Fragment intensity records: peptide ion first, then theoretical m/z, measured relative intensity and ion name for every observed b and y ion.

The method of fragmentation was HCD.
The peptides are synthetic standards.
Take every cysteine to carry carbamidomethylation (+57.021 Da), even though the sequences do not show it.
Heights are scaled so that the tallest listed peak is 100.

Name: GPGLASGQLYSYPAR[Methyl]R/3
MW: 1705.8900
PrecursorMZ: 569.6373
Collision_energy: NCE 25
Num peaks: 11
155.081 7 b2
212.103 11 b3
325.187 8 b4
396.224 5 b5
483.256 1 b6
520.288 1 y8^2+
612.828 13 y10^2+
656.344 46 y11^2+
691.862 100 y12^2+
748.404 11 y13^2+
776.915 47 y14^2+

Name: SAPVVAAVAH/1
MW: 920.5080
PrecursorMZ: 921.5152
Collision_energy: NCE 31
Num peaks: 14
156.077 66 y1
227.114 76 y2
256.129 18 b3
326.182 63 y3
355.198 44 b4
397.219 56 y4
454.266 40 b5
468.257 56 y5
525.303 56 b6
567.325 30 y6
596.340 100 b7
695.409 45 b8
763.446 33 y8
766.446 19 b9

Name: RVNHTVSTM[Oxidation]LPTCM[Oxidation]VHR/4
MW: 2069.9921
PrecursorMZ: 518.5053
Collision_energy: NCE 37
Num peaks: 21
156.593 7 y2^2+
175.119 52 y1
254.143 43 b4^2+
304.667 100 b5^2+
312.178 51 y2
354.201 58 b6^2+
370.220 36 b3
397.717 33 b7^2+
411.246 32 y3
448.241 28 b8^2+
458.710 36 y7^2+
507.279 52 b4
521.759 67 b9^2+
522.248 29 y13^3+
558.282 23 y4
578.301 19 b10^2+
608.326 23 b5
707.395 42 b6
718.312 30 y5
819.360 30 y6
916.413 80 y7